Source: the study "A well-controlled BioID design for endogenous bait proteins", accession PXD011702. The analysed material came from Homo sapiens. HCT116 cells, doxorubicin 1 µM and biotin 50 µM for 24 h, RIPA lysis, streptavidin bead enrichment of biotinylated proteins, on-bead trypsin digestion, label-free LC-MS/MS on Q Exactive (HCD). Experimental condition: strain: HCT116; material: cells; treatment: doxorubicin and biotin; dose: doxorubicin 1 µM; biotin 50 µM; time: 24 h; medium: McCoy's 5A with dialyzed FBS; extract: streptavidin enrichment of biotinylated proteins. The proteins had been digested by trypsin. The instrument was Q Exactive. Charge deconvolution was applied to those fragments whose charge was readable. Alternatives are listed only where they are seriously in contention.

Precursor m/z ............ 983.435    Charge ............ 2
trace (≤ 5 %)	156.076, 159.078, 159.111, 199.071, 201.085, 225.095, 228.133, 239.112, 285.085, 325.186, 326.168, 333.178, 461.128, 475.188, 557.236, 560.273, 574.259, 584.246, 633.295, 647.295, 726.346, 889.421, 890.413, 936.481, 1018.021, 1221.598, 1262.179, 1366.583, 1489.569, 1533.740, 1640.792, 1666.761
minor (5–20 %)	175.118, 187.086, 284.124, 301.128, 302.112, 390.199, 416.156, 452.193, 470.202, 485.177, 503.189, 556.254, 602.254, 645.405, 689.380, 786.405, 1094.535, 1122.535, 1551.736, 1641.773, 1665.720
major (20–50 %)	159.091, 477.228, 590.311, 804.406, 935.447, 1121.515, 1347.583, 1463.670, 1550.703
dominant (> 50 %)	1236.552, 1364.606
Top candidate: GGWDSVQDWMDVLSGGEK (0.99)
PTMs: none | Calculated monoisotopic mass: 1964.8574 Da | Backbone bonds with an ion: 13 of 17 | Protein match: ATP-binding cassette sub-family D member 3 (ABCD3, P28288) | Neutral mass: 1964.855 Da | Cleavage: one end was not made by the enzyme | Order taken from the database: G1-W3, G16-K18
Ions assigned: 159.091 imm W, 228.133 int. VQ, 301.128 b_3, 302.112 int. WD, 333.178 y_3, 390.199 y_4, 416.156 b_4, 475.188 a_5, 477.228 y_5, 485.177 b_5-H2O, 503.189 b_5, 574.259 a_6, 584.246 b_6-H2O, 590.311 y_6, 602.254 b_6, 689.380 y_7, 786.405 y_8-H2O, 804.406 y_8, 935.447 y_9, 1121.515 y_10, 1236.552 y_11, 1347.583 y_12-NH3, 1364.606 y_12, 1463.670 y_13, 1550.703 y_14, 1665.720 y_15